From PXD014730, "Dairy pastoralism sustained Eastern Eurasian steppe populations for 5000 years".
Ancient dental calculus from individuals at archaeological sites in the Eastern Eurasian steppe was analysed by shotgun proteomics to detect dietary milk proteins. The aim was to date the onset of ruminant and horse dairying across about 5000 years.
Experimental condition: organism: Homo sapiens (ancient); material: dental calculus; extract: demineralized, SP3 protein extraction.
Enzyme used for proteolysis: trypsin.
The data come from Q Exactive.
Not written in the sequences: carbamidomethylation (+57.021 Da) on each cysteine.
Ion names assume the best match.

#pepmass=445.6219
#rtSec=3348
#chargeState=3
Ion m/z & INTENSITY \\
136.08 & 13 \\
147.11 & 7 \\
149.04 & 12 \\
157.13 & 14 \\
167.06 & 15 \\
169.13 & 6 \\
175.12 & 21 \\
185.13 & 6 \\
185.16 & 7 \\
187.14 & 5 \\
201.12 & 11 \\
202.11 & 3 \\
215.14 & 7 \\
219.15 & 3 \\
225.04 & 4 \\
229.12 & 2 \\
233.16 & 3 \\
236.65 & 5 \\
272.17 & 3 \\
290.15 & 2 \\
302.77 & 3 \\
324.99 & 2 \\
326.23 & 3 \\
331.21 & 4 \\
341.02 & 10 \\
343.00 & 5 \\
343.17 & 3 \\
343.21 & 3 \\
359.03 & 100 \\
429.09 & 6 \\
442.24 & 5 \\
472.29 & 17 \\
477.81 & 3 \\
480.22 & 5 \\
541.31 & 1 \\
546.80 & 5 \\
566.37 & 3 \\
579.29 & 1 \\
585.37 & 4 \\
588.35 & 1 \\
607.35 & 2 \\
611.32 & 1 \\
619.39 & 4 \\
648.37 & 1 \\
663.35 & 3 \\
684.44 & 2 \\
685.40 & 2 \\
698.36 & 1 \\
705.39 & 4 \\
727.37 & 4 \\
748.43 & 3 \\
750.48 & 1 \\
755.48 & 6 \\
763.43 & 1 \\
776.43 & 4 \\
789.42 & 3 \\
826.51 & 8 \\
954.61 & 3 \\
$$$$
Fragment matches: 175.12 = y1, 472.29 = y4, 236.65 = y4++, 585.37 = y5, 684.44 = y6, 755.48 = y7, 826.51 = y8, 954.61 = y9, 477.81 = y9++, 185.13 = b2, 750.48 = b8, 157.13 = a2, 566.37 = int(PVKAAV)
Proposed sequence: IAPVKAAVLPLSR (0.99)
Theoretical neutral mass: 1333.8446 Da
Error: -0.5 ppm
Share of listed intensity explained: 24%
Backbone bonds with an ion: 8 of 12
Precursor neutral mass: 1333.844 Da